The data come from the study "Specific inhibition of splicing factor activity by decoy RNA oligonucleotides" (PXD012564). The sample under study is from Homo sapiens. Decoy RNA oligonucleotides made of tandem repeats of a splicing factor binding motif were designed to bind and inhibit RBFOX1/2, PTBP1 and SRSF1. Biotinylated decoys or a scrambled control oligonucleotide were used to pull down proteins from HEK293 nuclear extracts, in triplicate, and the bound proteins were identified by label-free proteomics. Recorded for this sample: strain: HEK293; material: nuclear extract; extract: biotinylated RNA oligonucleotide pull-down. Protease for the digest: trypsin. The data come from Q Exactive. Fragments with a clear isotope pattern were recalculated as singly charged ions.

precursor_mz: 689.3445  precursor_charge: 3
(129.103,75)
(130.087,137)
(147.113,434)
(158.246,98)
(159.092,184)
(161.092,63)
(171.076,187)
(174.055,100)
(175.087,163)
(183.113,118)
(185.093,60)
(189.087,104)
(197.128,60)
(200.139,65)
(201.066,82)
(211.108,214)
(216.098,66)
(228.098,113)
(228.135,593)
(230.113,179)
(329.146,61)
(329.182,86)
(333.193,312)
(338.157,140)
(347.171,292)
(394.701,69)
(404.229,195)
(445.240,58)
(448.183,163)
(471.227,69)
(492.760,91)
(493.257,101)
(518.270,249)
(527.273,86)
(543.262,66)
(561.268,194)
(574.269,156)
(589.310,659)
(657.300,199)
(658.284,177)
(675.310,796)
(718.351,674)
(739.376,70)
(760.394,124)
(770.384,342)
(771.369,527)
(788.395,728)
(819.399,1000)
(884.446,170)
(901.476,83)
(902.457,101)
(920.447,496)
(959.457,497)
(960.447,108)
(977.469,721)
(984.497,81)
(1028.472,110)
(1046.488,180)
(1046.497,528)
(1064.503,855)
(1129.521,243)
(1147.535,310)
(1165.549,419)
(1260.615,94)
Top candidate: INTQW(+31.99)LLTSGTTEANAWK (85%)
Mods: dioxidation on W5
Calculated monoisotopic mass: 2065.0116 Da
Matched intensity: 81%
Backbone bonds with an ion: 15 of 17
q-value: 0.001
Protein: Streptavidin (P22629)
Position in protein: 128-145
Neutral mass: 2065.012 Da
Fragment matches: {"y7": 819.399, "y10": 1064.503, "b5": 675.310, "b6": 788.395, "y9": 977.469, "y6": 718.351, "y5": 589.310, "b2": 228.135, "b6-NH3": 771.369, "y9-H2O": 959.457, "y8": 920.447, "y1": 147.113, "y11": 1165.549, "b6-H2O": 770.384, "y2": 333.193, "y11-H2O": 1147.535, "y4": 518.270, "b2-NH3": 211.108, "b5-H2O": 657.300, "y3": 404.229, "internal TQW(+31.99)L": 561.268, "internal TS-H2O": 171.076, "imm(W)": 159.092, "y10-H2O": 1046.488, "internal TQ": 230.113, "b5-NH3": 658.284, "b7-NH3": 884.446, "internal TQW(+31.99)": 448.183, "y11-H2O²⁺": 574.269, "y1-NH3": 130.087, "a6": 760.394, "y9-NH3": 960.447, "internal TS": 189.087, "y12-H2O": 1260.615, "b3": 329.182, "b7": 901.476, "y1-H2O": 129.103, "internal NT": 216.098, "a2": 200.139, "internal TS-CO": 161.092}